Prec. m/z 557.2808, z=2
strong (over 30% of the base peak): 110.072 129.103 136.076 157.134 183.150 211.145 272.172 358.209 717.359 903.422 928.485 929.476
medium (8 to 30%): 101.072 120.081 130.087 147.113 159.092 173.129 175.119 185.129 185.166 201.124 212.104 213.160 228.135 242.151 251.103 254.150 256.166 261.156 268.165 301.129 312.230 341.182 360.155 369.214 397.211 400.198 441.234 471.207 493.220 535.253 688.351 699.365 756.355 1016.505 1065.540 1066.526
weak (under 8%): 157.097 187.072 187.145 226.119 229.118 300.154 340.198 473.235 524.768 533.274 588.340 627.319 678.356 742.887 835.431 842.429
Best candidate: PLGEPFDPNK 99%
Modifications: none
Error: -2.9 ppm
Bonds covered: 8 of 9
Measured neutral mass: 1112.547 Da
Fragment annotation:
immonium F	120.081
y1-18	129.103
y1-17	130.087
y1	147.113
a2	183.150
b2	211.145
y2	261.156
b3	268.165
int. LGE	300.154
y3-18	340.198
y3-17	341.182
y3	358.209
int. PFD	360.155
a4	369.214
b4	397.211
y4	473.235
y6	717.359
b7	756.355
y8	903.422
y9	1016.505

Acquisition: Digestion enzyme: trypsin. Fragmentation was carried out by HCD.